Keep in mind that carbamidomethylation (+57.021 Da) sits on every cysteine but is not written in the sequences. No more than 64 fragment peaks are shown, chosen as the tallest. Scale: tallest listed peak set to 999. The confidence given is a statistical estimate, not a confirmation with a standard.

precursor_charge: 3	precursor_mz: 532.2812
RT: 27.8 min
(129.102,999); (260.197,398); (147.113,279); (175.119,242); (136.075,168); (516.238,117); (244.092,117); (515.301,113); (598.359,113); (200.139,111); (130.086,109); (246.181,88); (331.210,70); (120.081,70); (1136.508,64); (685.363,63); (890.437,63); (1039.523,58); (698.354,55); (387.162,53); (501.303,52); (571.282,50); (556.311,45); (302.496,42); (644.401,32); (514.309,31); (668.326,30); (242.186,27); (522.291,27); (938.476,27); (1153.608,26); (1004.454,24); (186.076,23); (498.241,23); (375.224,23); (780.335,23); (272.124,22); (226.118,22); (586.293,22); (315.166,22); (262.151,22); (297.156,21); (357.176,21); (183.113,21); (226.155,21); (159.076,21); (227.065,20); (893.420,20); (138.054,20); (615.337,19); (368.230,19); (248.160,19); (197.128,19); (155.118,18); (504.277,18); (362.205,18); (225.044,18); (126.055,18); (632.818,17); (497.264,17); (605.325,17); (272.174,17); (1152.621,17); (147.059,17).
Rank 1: AKDQLTCNK[+14.0157]FDLK
Assignment confidence: good
Modified residues: methylation on K9; Share of listed intensity explained: 54%; Bonds covered: 8 of 12; From protein: Complement C3 (C3, P01024); Protein positions: 1352-1364; Species: Homo sapiens; Order not shown by the fragments: A1-K2, Q4-L5, C7-K9
Peak identities: [(120.081, "imm F"), (129.102, "y1-H2O"), (130.086, "y1-NH3"), (147.113, "y1"), (183.113, "b2-NH3"), (200.139, "b2"), (242.186, "y2-H2O"), (260.197, "y2"), (297.156, "b3-H2O"), (315.166, "b3"), (357.176, "internal DQL"), (375.224, "y3"), (504.277, "y4-H2O"), (522.291, "y4"), (556.311, "b5"), (668.326, "b11 2+"), (698.354, "y11 2+"), (938.476, "y7"), (1039.523, "y8")]

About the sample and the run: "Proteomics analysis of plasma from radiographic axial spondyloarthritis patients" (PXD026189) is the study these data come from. The sample material stems from Homo sapiens. Sample conditions: material: depleted plasma; time: baseline; treatment: none (pre-treatment); clinical group: axial spondyloarthritis, non-responder. The protease here was trypsin. Measurements were performed with Q Exactive HF as the instrument.